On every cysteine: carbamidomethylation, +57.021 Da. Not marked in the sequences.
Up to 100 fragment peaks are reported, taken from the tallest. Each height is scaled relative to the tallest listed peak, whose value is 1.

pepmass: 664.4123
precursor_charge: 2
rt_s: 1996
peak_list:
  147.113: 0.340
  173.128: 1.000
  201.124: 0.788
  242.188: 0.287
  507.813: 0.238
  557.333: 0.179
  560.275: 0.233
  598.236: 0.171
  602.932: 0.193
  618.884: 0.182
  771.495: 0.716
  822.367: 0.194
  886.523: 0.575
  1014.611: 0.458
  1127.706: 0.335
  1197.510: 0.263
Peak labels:
- y1, 147.113
- a2, 173.128
- b2, 201.124
- y2-H2O, 242.188
- y9^2, 507.813
- b5, 557.333
- y7, 771.495
- y8, 886.523
- y9, 1014.611
- y10, 1127.706
Call: TVIKDPISLTIK
Match probability: 0.90
Formula: C61H110N14O18
Precursor error: -1.7 ppm
Matched intensity: 80%
Bonds covered: 5 of 11
Precursor neutral mass: 1326.810 Da

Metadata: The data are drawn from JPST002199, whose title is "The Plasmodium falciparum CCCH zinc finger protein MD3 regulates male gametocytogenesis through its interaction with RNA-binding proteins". Recorded for this sample: organism: Plasmodium falciparum. Digestion was done with trypsin. Fragmentation type: HCD.